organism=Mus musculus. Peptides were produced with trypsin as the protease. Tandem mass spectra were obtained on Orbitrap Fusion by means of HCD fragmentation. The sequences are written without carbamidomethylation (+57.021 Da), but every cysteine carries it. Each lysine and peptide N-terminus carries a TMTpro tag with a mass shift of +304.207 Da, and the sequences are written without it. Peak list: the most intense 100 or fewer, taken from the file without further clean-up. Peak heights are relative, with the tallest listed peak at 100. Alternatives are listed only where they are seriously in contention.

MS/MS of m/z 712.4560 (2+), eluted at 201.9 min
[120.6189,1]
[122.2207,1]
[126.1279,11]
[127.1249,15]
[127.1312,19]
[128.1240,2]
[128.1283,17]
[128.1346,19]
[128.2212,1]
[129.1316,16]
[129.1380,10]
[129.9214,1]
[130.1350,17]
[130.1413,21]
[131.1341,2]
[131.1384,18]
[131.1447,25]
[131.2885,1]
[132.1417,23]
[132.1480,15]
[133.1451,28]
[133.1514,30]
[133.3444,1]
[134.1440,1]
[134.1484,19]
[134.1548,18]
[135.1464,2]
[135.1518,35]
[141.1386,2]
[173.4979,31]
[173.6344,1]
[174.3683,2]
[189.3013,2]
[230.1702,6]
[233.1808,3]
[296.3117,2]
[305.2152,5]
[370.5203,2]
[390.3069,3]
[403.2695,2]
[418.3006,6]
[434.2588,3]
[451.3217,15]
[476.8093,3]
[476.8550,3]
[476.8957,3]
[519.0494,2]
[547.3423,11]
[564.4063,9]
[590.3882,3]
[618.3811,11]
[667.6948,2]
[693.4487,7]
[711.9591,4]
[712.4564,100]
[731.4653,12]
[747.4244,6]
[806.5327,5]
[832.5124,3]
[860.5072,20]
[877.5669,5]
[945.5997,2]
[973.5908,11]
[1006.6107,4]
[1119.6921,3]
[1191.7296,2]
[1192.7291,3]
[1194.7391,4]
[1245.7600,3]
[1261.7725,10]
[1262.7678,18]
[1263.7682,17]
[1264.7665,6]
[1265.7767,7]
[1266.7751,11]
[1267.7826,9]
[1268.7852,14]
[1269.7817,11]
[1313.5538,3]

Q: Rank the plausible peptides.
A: {"LEALELK": "confident"}

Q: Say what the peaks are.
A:
m/z 126.13: reporter
m/z 127.12: reporter
m/z 127.13: reporter
m/z 128.12: reporter
m/z 128.13: reporter
m/z 128.13: reporter
m/z 129.13: reporter
m/z 129.14: reporter
m/z 130.14: reporter
m/z 130.14: reporter
m/z 131.13: reporter
m/z 131.14: reporter
m/z 131.14: reporter
m/z 132.14: reporter
m/z 132.15: reporter
m/z 133.15: reporter
m/z 133.15: reporter
m/z 134.14: reporter
m/z 134.15: reporter
m/z 134.15: reporter
m/z 135.15: reporter
m/z 135.15: reporter
m/z 305.22: tag ion
m/z 390.31: a1
m/z 418.30: b1
m/z 451.32: y1
m/z 547.34: b2
m/z 564.41: y2
m/z 590.39: a3
m/z 618.38: b3
m/z 693.45: y3
m/z 712.46: precursor^2
m/z 731.47: b4
m/z 806.53: y4
m/z 832.51: a5
m/z 860.51: b5
m/z 877.57: y5
m/z 945.60: a6
m/z 973.59: b6
m/z 1006.61: y6

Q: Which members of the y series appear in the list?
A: y1, y2, y3, y4, y5 and y6.

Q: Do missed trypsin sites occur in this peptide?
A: None.

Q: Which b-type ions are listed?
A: b1, b2, b3, b4, b5 and b6.